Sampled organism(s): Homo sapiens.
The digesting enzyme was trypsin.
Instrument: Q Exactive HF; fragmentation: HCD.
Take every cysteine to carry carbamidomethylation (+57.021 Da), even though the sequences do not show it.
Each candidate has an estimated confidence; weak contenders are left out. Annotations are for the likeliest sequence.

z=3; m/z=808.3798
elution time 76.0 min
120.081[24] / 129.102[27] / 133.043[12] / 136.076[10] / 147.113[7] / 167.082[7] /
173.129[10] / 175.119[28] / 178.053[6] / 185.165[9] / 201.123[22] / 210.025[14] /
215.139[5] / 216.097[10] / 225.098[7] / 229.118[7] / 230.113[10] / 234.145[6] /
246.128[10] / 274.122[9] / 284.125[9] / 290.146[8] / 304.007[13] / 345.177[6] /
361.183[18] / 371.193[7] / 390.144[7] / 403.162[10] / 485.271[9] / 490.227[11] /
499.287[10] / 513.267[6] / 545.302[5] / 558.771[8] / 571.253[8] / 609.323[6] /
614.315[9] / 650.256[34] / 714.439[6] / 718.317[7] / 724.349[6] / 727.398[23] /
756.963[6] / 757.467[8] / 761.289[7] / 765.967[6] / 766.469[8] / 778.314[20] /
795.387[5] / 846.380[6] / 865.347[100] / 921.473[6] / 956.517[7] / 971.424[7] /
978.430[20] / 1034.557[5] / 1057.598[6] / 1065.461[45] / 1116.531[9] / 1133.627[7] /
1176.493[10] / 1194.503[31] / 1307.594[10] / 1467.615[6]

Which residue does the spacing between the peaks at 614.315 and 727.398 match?
The spacing of 113.083 matches leucine or isoleucine (L/I), whose residue mass is 113.084.

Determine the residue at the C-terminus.
Arginine, written R.

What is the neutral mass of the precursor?
Applying (m/z − 1.00728) × 3 yields 2422.118 Da.

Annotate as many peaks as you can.
175.119 = y1 +R, 290.146 = y2 +D, 361.183 = y3 +A, 490.227 = y4 +E, 650.256 = y5 +C, 778.314 = y6 +Q, 865.347 = y7 +S, 978.430 = y8 +L, 1065.461 = y9 +S, 1194.503 = y10 +E, 1307.594 = y11 +L, 1467.615 = y12 +C, 229.118 = b2 +DL, 485.271 = b4 +KQ, 614.315 = b5 +E, 727.398 = b6 +I, 1116.531 = b9 +TQC, 558.771 = b9^2+, 761.289 = y6-NH3, 1176.493 = y10-H2O, 201.123 = a2, 215.139 = internal IT, 216.097 = internal SQ, 230.113 = internal TQ, 246.128 = internal CL-CO, 274.122 = internal CL, 371.193 = internal QEI, 390.144 = internal TQC, 403.162 = internal CLE, 499.287 = internal LKQE, 133.043 = immonium C(cam)

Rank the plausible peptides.
DLKQEITQCLESLSQCEADR [secure]

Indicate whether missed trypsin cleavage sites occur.
1; cleavage was missed after K3.

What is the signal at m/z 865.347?
The signal at m/z 865.347 is annotated y7: the last 7 residues (SQCEADR), charge 1+.

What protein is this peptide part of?
NACHT, LRR and PYD domains-containing protein 9 (NLRP9, Q7RTR0), residues 518 to 537.

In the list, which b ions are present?
b2, b4, b5, b6 and b9.